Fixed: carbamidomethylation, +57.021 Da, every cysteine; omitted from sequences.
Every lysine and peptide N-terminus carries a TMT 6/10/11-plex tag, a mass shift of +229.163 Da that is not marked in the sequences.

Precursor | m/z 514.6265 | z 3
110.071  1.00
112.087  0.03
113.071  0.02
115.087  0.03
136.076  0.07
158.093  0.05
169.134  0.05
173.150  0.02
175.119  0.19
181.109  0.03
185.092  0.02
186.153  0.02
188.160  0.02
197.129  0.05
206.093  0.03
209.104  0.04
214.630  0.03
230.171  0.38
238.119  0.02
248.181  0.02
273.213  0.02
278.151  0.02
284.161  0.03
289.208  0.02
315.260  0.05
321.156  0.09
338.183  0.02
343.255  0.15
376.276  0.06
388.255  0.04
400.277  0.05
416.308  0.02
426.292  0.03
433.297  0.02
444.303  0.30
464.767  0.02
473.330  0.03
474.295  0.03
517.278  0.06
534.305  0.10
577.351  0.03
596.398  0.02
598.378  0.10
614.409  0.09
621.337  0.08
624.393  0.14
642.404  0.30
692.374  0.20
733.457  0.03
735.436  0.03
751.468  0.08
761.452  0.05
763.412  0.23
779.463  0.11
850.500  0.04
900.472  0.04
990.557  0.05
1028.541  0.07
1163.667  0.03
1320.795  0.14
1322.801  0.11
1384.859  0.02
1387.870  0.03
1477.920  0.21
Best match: LTPTHAASPVYR, probability 0.99
PTMs: only the fixed ones
Formula: C67[13C]4H113N18[15N]O19
Theoretical neutral mass: 1540.8565 Da
Explained intensity: 76%
Bonds covered: 9 of 11
Protein: Sorting nexin-33 (SNX33, Q8WV41)
Residues: 254-265
Taxon: Homo sapiens
Neutral mass: 1540.858 Da
Stretches of unproven order: P3-T4, P9-V10
Matched peaks: 110.071 = immonium H | 112.087 = immonium R-NH3 | 136.076 = immonium Y | 158.093 = y(1)-NH3 | 169.134 = int(PV-CO) | 175.119 = y(1) | 181.109 = int(HA-CO) | 185.092 = int(SP) | 197.129 = int(PV) | 209.104 = int(HA) | 230.171 = intact tag | 284.161 = int(SPV) | 315.260 = a(1) | 321.156 = y(2)-NH3 | 338.183 = y(2) | 343.255 = b(1) | 416.308 = a(2) | 426.292 = b(2)-H2O | 444.303 = b(2) | 517.278 = y(4)-NH3 | 534.305 = y(4) | 614.409 = a(4) | 621.337 = y(5) | 624.393 = b(4)-H2O | 642.404 = b(4) | 692.374 = y(6) | 751.468 = a(5) | 761.452 = b(5)-H2O | 763.412 = y(7) | 779.463 = b(5) | 850.500 = b(6) | 900.472 = y(8) | 990.557 = b(8)-H2O

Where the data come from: The sample originates from Homo sapiens. Conditions of this sample: strain: iPSC line with NKX2-1 GFP and SFTPC tdTomato reporters; material: iPSC-derived alveolar epithelial type 2 cells; genotype: doxycycline-inducible KRAS G12D in AAVS1; extract: whole proteome; tmt mix: doxycycline vs vehicle. Digestion: trypsin. Tandem mass spectra were obtained on Q Exactive HF-X. These are deconvoluted peaks, so an ion of higher charge, the precursor included, can appear at its 1+ m/z.